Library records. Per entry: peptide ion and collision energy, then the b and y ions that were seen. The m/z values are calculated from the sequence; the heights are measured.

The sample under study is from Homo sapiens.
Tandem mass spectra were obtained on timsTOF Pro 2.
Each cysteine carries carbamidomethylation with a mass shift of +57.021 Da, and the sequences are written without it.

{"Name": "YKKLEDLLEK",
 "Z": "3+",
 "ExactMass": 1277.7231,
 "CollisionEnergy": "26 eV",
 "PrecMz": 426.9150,
 "m_z": [276.155, 389.239, 502.324, 558.337, 617.350, 662.387, 746.393, 777.414, 859.477, 987.572],
 "int": [73, 100, 18, 59, 58, 61, 35, 18, 14, 14],
 "ann": ["y2", "y3", "y4", "y9²⁺", "y5", "b5", "y6", "b6", "y7", "y8"]}

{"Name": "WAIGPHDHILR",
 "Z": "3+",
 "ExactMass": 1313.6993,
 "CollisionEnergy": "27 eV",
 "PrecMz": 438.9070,
 "m_z": [269.677, 288.203, 395.720, 401.287, 444.246, 472.757, 529.299, 538.346, 564.817, 653.373, 790.432, 887.485, 944.506, 1057.590],
 "int": [39, 87, 61, 70, 39, 22, 69, 79, 37, 100, 27, 22, 75, 77],
 "ann": ["y4²⁺", "y2", "y6²⁺", "y3", "y7²⁺", "y8²⁺", "y9²⁺", "y4", "y10²⁺", "y5", "y6", "y7", "y8", "y9"]}

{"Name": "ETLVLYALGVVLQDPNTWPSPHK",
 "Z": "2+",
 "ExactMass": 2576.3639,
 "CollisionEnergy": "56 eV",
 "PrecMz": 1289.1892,
 "m_z": [381.224, 443.250, 565.309, 751.389, 790.435, 903.519, 1059.609, 1063.532, 1158.677, 1178.559, 1674.860],
 "int": [100, 84, 57, 97, 40, 67, 16, 43, 76, 44, 16],
 "ann": ["y3", "b4", "y5", "y6", "b7", "b8", "b10", "y9", "b11", "y10", "y15"]}